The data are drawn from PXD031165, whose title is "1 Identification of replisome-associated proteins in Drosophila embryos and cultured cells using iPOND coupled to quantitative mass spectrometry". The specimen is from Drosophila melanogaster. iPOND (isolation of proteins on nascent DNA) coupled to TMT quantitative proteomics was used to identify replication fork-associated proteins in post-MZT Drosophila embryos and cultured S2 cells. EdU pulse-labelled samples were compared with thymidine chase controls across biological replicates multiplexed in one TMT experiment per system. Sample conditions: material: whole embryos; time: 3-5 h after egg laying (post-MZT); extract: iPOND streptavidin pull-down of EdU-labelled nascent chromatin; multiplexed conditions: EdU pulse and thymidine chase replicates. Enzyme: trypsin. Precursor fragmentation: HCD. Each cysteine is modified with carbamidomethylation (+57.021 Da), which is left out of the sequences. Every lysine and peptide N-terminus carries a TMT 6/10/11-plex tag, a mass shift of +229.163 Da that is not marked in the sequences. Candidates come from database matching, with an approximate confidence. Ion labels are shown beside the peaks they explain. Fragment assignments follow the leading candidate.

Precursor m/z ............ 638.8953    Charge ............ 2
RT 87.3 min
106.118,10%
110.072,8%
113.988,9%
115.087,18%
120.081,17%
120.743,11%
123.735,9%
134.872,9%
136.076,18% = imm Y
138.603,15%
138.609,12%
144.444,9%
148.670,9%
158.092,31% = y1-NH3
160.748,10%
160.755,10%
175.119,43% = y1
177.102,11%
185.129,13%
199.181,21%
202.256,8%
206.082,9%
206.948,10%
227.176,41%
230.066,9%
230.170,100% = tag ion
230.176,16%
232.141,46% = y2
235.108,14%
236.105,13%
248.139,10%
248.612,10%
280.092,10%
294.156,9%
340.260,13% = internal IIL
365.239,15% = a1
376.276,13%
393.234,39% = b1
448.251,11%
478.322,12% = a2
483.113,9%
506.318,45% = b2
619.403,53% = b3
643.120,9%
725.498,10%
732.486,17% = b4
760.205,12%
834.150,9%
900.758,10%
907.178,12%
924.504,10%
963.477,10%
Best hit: YIILLAEGR
Probability correct: 0.98
Close rivals: none close
Mods: only the fixed ones | Error: +0.5 ppm | Share of listed intensity explained: 47% | Backbone bonds with an ion: 6 of 8 | Protein: Adenosylhomocysteinase-like 1 (AhcyL1, Q9VZX9) | Residues: 424-432 | Organism: Drosophila melanogaster | Order not fixed by the main ion series: L5-E7